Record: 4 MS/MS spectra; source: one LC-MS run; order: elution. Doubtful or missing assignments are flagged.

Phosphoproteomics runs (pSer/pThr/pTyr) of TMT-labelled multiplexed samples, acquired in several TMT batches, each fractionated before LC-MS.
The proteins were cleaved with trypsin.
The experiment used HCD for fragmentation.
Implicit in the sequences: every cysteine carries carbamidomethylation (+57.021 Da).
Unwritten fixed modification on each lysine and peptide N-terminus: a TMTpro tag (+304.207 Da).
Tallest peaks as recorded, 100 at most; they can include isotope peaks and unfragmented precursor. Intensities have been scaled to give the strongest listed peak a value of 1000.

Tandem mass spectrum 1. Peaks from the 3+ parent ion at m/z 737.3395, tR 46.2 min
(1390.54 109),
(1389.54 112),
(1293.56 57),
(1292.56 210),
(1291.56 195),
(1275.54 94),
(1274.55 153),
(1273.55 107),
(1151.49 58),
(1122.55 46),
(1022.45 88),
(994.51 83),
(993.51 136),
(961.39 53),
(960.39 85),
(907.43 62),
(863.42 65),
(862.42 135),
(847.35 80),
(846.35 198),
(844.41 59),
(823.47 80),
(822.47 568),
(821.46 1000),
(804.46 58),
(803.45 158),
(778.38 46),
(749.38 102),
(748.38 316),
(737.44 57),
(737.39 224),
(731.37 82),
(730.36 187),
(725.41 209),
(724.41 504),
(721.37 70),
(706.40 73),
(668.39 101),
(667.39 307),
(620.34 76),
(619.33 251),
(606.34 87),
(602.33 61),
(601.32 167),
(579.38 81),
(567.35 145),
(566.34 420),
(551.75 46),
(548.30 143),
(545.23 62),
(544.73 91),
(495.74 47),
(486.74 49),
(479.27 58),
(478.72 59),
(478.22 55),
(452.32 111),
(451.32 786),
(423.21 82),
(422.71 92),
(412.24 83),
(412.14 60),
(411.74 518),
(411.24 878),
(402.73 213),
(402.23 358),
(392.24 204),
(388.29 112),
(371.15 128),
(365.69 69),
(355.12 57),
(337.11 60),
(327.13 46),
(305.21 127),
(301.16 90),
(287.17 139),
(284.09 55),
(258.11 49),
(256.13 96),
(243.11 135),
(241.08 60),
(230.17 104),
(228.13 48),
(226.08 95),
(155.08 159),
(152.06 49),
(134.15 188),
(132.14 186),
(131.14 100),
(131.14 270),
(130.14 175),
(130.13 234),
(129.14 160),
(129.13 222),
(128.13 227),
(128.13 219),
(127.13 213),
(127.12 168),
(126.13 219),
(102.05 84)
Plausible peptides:
1) SSS(ph)AENQEGDPGTDK (probable, 95%)
Peak assignments:
821.46	y5
411.24	y5^2
451.32	y1
822.47	y5 M+1
411.74	y5^2 M+1
724.41	y4
566.34	y2
402.23	y5-H2O^2
748.38	b5-H3PO4
667.39	y3
131.14	tag reporter
619.33	b4-H3PO4
130.13	tag reporter
128.13	tag reporter
129.13	tag reporter
126.13	tag reporter
128.13	tag reporter
127.13	tag reporter
402.73	y5-H2O^2 M+1
1292.56	b10-H3PO4 M+1
725.41	y4 M+1
392.24	b1
846.35	b5
1291.56	b10-H3PO4
134.15	tag reporter
132.14	tag reporter
130.14	tag reporter
127.12	tag reporter
129.14	tag reporter
155.08	internal PG
803.45	y5-H2O
567.35	y2 M+1
548.30	b3-H3PO4
993.51	y7
862.42	b6-H3PO4
243.11	internal NQ
371.15	internal DPGT
305.21	cleaved tag
1389.54	b10
452.32	y1 M+1
1390.54	b10 M+1
749.38	b5-H3PO4 M+1
668.39	y3 M+1
131.14	tag reporter
256.13	internal PGT
960.39	b6
102.05	E immonium
412.24	y5^2 M+2
994.51	y7 M+1
823.47	y5 M+2
847.35	b5 M+1
620.34	b4-H3PO4 M+1
706.40	y4-H2O
863.42	b6-H3PO4 M+1
804.46	y5-H2O M+1
479.27	b2
1293.56	b10-H3PO4 M+2
961.39	b6 M+1
258.11	internal QE
1122.55	y8
327.13	internal GDPG

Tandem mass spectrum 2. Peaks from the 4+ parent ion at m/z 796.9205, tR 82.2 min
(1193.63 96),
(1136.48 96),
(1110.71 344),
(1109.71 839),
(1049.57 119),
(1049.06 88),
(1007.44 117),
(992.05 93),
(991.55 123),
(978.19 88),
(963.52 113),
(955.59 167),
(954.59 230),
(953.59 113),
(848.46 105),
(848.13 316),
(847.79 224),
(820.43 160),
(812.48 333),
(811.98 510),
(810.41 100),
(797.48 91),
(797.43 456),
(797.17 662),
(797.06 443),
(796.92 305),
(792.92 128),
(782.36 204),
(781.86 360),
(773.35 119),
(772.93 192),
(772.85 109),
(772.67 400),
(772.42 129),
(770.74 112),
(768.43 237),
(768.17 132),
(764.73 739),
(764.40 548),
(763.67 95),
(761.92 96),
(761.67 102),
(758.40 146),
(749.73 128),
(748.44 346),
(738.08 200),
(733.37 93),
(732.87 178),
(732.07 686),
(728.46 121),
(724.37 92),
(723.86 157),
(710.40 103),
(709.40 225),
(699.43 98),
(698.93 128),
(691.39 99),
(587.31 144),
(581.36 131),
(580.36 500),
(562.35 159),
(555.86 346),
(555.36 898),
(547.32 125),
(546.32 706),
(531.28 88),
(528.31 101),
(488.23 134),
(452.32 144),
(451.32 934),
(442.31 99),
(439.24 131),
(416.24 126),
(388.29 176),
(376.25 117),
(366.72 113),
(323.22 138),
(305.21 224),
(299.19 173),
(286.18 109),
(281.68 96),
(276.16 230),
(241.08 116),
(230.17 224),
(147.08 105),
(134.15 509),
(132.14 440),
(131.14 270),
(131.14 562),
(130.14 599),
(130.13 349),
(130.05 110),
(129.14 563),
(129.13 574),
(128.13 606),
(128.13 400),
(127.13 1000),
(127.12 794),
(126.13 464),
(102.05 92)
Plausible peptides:
1) ATS(ph)PPHLDGTSNPESTVPEKK (favoured, 80%)
2) AT(ph)SPPHLDGTSNPESTVPEKK (outside chance, 5%)
The fragments leave the site open.
Peak assignments (best match):
127.13	tag reporter
451.32	y1
555.36	y4^2
1109.71	y4
127.12	tag reporter
546.32	b3-H3PO4
797.17	parent^4 M+1
128.13	tag reporter
130.14	tag reporter
129.13	tag reporter
129.14	tag reporter
131.14	tag reporter
811.98	y9^2
134.15	tag reporter
126.13	tag reporter
797.43	parent^4 M+2
132.14	tag reporter
128.13	tag reporter
772.67	parent-H3PO4^4 M+1
781.86	b12^2
130.13	tag reporter
555.86	y4^2 M+1
1110.71	y4 M+1
812.48	y9^2 M+1
848.13	y18^3 M+1
796.92	parent^4
131.14	tag reporter
305.21	cleaved tag
847.79	y18^3
782.36	b12^2 M+1
772.93	parent-H3PO4^4 M+2
732.87	b12-H3PO4^2
452.32	y1 M+1
488.23	b6^2
439.24	b6-H3PO4^2
772.42	parent-H3PO4^4
698.93	y7^2
547.32	b3-H3PO4 M+1
991.55	y13^2
1049.57	y14^2 M+1
773.35	b12-H2O^2 M+1
376.25	b1
772.85	b12-H2O^2
848.46	y18^3 M+2
442.31	y2^2
699.43	y7^2 M+1
992.05	y13^2 M+1
733.37	b12-H3PO4^2 M+1
102.05	E immonium
1049.06	y14^2

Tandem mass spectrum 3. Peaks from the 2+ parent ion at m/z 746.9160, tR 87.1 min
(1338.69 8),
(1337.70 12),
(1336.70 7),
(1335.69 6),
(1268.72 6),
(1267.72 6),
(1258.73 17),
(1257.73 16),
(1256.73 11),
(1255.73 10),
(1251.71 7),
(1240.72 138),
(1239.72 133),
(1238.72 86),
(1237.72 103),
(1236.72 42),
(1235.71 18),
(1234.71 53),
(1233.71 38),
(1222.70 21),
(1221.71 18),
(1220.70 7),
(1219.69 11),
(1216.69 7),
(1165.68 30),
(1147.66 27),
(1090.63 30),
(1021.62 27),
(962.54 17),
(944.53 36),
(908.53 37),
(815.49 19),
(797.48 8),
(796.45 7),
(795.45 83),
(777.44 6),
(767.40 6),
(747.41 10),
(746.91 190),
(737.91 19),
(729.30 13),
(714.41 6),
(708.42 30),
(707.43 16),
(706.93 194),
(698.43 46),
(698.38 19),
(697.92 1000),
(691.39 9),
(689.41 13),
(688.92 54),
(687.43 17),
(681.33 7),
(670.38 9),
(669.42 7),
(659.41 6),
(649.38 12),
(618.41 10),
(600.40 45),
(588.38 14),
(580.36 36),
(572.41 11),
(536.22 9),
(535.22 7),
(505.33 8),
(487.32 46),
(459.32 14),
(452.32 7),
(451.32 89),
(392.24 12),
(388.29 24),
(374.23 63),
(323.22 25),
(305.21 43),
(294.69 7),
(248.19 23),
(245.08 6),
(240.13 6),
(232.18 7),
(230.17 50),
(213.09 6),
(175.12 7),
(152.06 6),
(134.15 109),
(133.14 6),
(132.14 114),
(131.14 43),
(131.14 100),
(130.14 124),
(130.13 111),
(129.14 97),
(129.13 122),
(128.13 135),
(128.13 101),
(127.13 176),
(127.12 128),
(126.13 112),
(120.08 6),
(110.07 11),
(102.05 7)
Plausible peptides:
1) S(ph)LLSQEK (probable, 95%)
Peak assignments:
697.92	parent-H3PO4^2
746.91	parent^2
127.13	tag reporter
128.13	tag reporter
127.12	tag reporter
130.14	tag reporter
129.13	tag reporter
132.14	tag reporter
126.13	tag reporter
130.13	tag reporter
134.15	tag reporter
128.13	tag reporter
131.14	tag reporter
129.14	tag reporter
451.32	y1
795.45	y4
487.32	b2-H3PO4
698.43	parent-H3PO4^2 M+1
600.40	b3-H3PO4
131.14	tag reporter
305.21	cleaved tag
908.53	y5
944.53	b6-H3PO4
580.36	y2
708.42	y3
1021.62	y6
815.49	b5-H3PO4
737.91	parent-H2O^2
698.38	b3
687.43	b4-H3PO4
747.41	parent^2 M+1
691.39	y3-NH3
670.38	a3
452.32	y1 M+1
796.45	y4 M+1
102.05	E immonium
767.40	b4-H2O
777.44	y4-H2O
133.14	tag reporter

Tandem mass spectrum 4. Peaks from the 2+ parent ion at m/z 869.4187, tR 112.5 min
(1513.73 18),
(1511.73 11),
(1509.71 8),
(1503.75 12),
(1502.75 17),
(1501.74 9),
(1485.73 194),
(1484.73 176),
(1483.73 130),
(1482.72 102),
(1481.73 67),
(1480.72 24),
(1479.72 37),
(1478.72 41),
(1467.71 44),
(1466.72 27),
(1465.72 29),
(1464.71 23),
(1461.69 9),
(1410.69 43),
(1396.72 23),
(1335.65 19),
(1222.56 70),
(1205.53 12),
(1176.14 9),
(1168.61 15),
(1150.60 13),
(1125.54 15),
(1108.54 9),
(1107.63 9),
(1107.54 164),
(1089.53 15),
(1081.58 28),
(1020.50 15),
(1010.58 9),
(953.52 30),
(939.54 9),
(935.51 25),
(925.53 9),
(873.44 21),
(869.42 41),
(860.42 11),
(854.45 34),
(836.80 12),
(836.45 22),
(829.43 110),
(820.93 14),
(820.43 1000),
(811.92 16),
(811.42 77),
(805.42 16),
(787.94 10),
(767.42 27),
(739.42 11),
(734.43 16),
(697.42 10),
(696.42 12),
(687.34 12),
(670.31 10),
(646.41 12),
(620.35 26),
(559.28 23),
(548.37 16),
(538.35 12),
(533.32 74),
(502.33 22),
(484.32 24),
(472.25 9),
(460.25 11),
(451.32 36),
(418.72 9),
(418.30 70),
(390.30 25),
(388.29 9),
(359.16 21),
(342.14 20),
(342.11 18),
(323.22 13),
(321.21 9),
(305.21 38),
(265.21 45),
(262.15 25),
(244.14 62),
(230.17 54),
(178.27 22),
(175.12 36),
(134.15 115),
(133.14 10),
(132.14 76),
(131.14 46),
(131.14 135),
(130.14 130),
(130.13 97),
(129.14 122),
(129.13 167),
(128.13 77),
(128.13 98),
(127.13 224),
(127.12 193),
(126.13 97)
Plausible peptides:
1) IDSFSVQSLDS(ph)R (secure, 99%)
Peak assignments:
820.43	parent-H3PO4^2
127.13	tag reporter
127.12	tag reporter
129.13	tag reporter
1107.54	y10-H3PO4
131.14	tag reporter
130.14	tag reporter
129.14	tag reporter
134.15	tag reporter
128.13	tag reporter
126.13	tag reporter
130.13	tag reporter
128.13	tag reporter
132.14	tag reporter
533.32	b2
418.30	b1
1222.56	y11-H3PO4
244.14	y2-H3PO4
131.14	tag reporter
869.42	parent^2
305.21	cleaved tag
175.12	y1
854.45	b5
953.52	b6
1081.58	b7
767.42	b4
620.35	b3
935.51	b6-H2O
390.30	a1
1396.72	b10
559.28	y5-H3PO4
836.45	b5-H2O
359.16	y3-H3PO4
873.44	y8-H3PO4
342.11	y2
1168.61	b8
1020.50	y9-H3PO4
820.93	parent-H3PO4^2 M+1
1150.60	b8-H2O
687.34	y6-H3PO4
860.42	parent-H2O^2
739.42	a4
133.14	tag reporter
1108.54	y10-H3PO4 M+1
925.53	a6
472.25	y4-H3PO4